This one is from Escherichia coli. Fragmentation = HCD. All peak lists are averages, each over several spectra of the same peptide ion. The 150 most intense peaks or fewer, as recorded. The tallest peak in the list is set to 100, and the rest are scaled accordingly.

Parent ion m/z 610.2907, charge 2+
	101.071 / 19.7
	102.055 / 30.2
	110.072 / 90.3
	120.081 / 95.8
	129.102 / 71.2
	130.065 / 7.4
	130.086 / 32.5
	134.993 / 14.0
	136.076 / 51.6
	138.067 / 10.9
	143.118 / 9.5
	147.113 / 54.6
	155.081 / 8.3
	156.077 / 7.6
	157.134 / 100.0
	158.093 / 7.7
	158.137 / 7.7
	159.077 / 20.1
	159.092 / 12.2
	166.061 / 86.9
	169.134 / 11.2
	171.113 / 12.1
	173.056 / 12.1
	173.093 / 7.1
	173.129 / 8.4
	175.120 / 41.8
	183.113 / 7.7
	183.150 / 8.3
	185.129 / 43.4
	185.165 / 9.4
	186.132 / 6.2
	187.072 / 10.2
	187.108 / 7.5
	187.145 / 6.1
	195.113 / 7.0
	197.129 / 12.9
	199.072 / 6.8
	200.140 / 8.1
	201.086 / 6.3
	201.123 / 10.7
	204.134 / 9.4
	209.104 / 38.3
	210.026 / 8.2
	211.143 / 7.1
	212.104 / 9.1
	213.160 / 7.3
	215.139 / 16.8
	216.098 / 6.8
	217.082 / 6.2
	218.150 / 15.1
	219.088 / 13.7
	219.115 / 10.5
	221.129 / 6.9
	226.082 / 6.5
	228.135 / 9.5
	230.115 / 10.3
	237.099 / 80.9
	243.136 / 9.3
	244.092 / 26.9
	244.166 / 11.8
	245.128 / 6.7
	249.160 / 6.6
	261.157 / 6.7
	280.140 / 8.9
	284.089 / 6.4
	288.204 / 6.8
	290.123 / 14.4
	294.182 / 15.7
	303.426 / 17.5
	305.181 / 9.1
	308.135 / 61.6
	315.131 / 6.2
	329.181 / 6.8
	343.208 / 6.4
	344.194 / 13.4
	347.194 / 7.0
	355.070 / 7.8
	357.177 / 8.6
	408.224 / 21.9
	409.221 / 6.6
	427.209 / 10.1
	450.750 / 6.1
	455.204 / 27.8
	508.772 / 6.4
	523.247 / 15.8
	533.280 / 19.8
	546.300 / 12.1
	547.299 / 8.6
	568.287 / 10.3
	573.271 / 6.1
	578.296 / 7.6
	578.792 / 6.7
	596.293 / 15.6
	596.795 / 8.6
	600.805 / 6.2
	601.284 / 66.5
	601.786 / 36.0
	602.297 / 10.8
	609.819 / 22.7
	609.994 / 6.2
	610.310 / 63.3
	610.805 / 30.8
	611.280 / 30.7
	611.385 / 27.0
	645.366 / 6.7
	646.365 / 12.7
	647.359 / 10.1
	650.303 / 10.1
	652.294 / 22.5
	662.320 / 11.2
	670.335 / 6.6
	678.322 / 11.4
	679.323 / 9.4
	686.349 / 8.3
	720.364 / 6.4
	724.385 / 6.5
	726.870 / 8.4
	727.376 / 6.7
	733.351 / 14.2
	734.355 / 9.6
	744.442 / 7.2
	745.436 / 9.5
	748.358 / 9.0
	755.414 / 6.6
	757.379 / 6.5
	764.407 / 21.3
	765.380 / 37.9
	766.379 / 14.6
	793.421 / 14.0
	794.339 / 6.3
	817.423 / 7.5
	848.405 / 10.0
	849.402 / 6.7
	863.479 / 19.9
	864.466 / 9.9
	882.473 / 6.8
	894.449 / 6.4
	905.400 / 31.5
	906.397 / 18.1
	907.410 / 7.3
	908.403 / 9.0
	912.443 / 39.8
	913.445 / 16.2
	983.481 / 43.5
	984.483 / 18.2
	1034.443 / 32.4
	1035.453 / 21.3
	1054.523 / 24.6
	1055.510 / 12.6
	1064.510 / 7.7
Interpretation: [Formyl]-HAAFLEDNFK, 0.99
Modified residues: formylation on the N-terminus
Calculated mass: 1218.5669 Da
Bond coverage: 9 of 9
Order not fixed by the main ion series: none
Labelled peaks: 147.113 y1, 294.182 y2, 408.224 y3, 523.247 y4, 652.294 y5, 765.380 y6, 912.443 y7, 983.481 y8, 1054.523 y9, 166.061 b1, 237.099 b2, 308.135 b3, 455.204 b4, 568.287 b5, 129.102 y1-H2O, 130.086 y1-NH3, 748.358 y6-NH3, 219.088 b2-H2O, 290.123 b3-H2O, 794.339 b7-H2O, 138.067 a1, 209.104 a2, 280.140 a3, 427.209 a4, 601.284 parent-H2O++, 215.139 internal LE-CO, 219.115 internal AF, 243.136 internal LE, 261.157 internal FL, 102.055 immonium E, 110.072 immonium H, 120.081 immonium F, 409.221 y3 M+1, 601.786 parent-H2O++ M+1, 602.297 parent-H2O++ M+2, 766.379 y6 M+1, 913.445 y7 M+1, 984.483 y8 M+1, 1055.510 y9 M+1